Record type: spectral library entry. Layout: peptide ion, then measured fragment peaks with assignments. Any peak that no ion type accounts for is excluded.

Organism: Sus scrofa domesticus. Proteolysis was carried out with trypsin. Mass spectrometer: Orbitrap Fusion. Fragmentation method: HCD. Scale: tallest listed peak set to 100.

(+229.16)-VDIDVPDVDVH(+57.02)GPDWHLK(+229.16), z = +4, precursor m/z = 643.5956
672.375;100 "b4+"
376.275;58 "y1+"
489.359;46 "y2+"
230.170;44 "whole tag"
444.265;26 "b2+"
771.443;23 "b5+"
110.071;23 "Imm-H"
638.343;16 "y8++"
1081.595;16 "y7+"
427.182;15 "int(DVPD)"
313.713;14 "y3++"
213.087;13 "int(PD)"
626.418;13 "y3+"
557.349;13 "b3+"
743.448;12 "a5+"
159.092;11 "Imm-W"
398.240;9 "y4-NH3++"
812.496;9 "y4+"
329.239;8 "b1+"
464.188;8 "int(H(+57.02)GPD)"
983.521;8 "b7+"
252.109;7 "int(H(+57.02)G)"
786.417;7 "y11-NH3++"
1024.578;7 "y6+"
1197.616;7 "b9+"
324.145;7 "int(WH)"
294.156;6 "int(VH(+57.02))"
541.303;6 "y7++"
185.092;5 "int(PD-CO)"
406.752;5 "y4++"
880.436;5 "b14++"
745.887;4 "b11++"
687.877;4 "y9++"
ID confidence: 90%

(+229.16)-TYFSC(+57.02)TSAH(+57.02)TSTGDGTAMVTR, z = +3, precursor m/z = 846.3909
230.170;100 "whole tag"
735.381;65 "y7+"
840.721;59 "p-NH3+++"
175.119;48 "y1+"
671.306;36 "b9++"
901.897;28 "b14++"
1016.454;27 "b17++"
1008.469;24 "y10+"
641.349;21 "b3+"
840.387;20 "p-H2O+++"
971.924;20 "b16-H2O++"
907.430;17 "y9+"
1095.509;17 "y11+"
136.075;17 "Imm-Y"
331.218;16 "b1+"
930.904;16 "b15++ M+1"
774.859;16 "y15++"
494.280;16 "b2+"
731.343;15 "y14++"
259.140;13 "y2-NH3+"
1196.555;13 "y12+"
722.334;13 "y14-H2O++"
980.930;12 "b16++"
930.409;12 "b15++"
303.223;12 "a1+"
158.092;12 "y1-NH3+"
695.820;11 "y13++"
850.405;11 "y8+"
ID confidence: 90%

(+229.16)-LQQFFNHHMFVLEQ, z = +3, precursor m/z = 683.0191
110.071;100 "Imm-H"
230.170;95 "whole tag"
120.081;83 "Imm-F"
641.338;76 "b8++"
1007.550;52 "b6+"
147.076;48 "y1+"
572.809;46 "b7++"
706.858;45 "b9++"
1144.608;44 "b7+"
454.281;30 "b2-NH3+"
258.108;29 "y2-H2O+"
780.393;24 "b10++"
599.371;21 "b3+"
102.055;19 "Imm-E"
746.440;18 "b4+"
343.254;18 "b1+"
632.824;15 "b8-NH3++"
893.506;14 "b5+"
471.312;13 "b2+"
315.259;12 "a1+"
ID confidence: 99%

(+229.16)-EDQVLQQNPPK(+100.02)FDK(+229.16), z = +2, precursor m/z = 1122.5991
1060.584;100 "y6+"
602.297;80 "b3+"
701.365;77 "b4+"
474.239;76 "b2+"
376.275;66 "y1+"
230.170;66 "whole tag"
814.449;59 "b5+"
942.507;43 "b6+"
1184.606;37 "b8+"
673.370;30 "a4+"
963.532;30 "y5+"
1070.564;27 "b7+"
638.370;21 "y3+"
359.212;17 "b1+"
491.302;15 "y2+"
574.302;12 "a3+"
1042.574;12 "y6-H2O+"
1114.084;11 "p-NH3++"
1174.626;11 "y7+"
331.217;11 "a1+"
866.482;9 "y4+"
786.452;8 "a5+"
914.511;8 "a6+"
685.318;7 "int(PPK(+100.02)FD)"
1156.612;6 "y7-H2O+"
1167.582;6 "b8-NH3+"
423.222;4 "int(PPK(+100.02))"
1113.592;4 "p-H2O++"
1302.683;3 "y8+"
343.159;3 "int(DQV)"
ID confidence: 90%